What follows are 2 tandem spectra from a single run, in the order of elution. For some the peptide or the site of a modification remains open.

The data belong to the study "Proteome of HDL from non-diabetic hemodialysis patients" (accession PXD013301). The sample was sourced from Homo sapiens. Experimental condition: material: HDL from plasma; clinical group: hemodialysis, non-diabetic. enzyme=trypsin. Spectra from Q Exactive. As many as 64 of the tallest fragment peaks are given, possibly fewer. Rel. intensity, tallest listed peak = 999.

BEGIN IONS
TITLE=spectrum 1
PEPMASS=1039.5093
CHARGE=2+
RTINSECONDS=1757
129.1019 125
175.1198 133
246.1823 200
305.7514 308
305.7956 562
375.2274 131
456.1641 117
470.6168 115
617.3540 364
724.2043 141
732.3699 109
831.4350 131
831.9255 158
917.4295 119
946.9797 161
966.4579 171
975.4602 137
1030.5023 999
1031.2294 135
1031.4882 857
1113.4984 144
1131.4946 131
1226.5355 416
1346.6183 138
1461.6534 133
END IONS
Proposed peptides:
* (+57.02)-ETEGLRQEMSKDLEEVK (15%)
* ETE(+57.02)GLRQEMSKDLEEVK (10%)
* E(+57.02)TEGLRQEMSKDLEEVK (10%)
Ion assignments (first sequence): 1030.50 -> precursor-H2O^2; 617.35 -> y5; 246.18 -> y2; 966.46 -> b16^2; 1113.50 -> b9-H2O; 1346.62 -> b11; 1461.65 -> b12; 1131.49 -> b9; 375.23 -> y3; 831.44 -> y14^2; 129.10 -> y1-H2O; 456.16 -> b4-H2O; 732.37 -> y6

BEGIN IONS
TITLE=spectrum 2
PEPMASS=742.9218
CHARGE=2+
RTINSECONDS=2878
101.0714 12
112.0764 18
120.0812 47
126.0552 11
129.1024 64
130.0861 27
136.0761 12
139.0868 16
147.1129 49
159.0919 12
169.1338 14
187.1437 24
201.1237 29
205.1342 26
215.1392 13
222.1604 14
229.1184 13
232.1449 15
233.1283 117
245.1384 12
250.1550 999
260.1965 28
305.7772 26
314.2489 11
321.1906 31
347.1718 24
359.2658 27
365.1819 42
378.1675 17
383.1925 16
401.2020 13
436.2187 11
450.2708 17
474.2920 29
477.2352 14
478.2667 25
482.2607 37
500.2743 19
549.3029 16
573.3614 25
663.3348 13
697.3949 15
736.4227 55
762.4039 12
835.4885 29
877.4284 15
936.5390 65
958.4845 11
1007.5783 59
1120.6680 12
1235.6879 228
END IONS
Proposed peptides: unassigned